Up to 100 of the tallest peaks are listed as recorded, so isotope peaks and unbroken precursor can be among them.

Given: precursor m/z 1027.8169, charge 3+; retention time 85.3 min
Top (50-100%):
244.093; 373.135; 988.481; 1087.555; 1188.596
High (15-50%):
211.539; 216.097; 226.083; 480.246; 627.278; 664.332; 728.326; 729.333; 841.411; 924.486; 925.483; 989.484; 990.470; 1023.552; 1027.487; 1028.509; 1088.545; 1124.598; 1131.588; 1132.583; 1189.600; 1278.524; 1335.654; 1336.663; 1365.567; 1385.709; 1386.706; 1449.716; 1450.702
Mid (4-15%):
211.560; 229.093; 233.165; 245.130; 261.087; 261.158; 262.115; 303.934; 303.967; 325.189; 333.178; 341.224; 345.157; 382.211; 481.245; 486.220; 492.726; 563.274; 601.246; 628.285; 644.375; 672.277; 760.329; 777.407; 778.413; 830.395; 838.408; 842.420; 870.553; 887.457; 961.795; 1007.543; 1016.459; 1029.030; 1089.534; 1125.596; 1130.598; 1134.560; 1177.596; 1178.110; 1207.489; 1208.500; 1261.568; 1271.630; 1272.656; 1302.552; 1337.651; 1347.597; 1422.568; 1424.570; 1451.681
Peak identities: y8 at 988.481 | y10 at 1188.596 | y9 at 1087.555 | b2 at 244.093 | b3 at 373.135 | y6 at 728.326 | y8-CH4SO at 924.486 | y7 at 841.411 | y8 M+1 at 989.484 | y10-CH4SO at 1124.598 | y10 M+1 at 1189.600 | y12 at 1449.716 | y4 at 480.246 | y12-CH4SO at 1385.709 | b11 at 1278.524 | y8-CH4SO M+1 at 925.483 | y5 at 627.278 | y11 at 1335.654 | y11 M+1 at 1336.663 | y12-CH4SO M+1 at 1386.706 | y6-CH4SO at 664.332 | b12 at 1365.567 | a2 at 216.097 | b2-H2O at 226.083 | y6 M+1 at 729.333 | y9-CH4SO at 1023.552 | y5 M+1 at 628.285 | y7 M+1 at 842.420 | int. FL-CO at 233.165 | y10-CH4SO M+1 at 1125.596 | b10 M+1 at 1208.500 | y3 at 333.178 | b4 at 486.220 | b6 at 672.277 | b10 at 1207.489 | b13 at 1422.568 | int. PIN at 325.189 | b5 at 601.246 | int. FL at 261.158 | y4 M+1 at 481.245 | b14 2+ at 760.329 | int. GPIN at 382.211
Match: NEELDAM[+15.9949]MKEASGPINFTVFLTM[+15.9949]FGEK, 50%; or NEELDAMM[+15.9949]KEASGPINFTVFLTM[+15.9949]FGEK, 50%
The peaks do not settle the modification site.
Neutral mass: 3080.429 Da

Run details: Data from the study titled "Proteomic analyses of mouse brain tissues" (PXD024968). Origin (species): Mus musculus. The protein sample was treated with trypsin for digestion. Tandem mass spectra were obtained on Q Exactive HF by means of HCD fragmentation.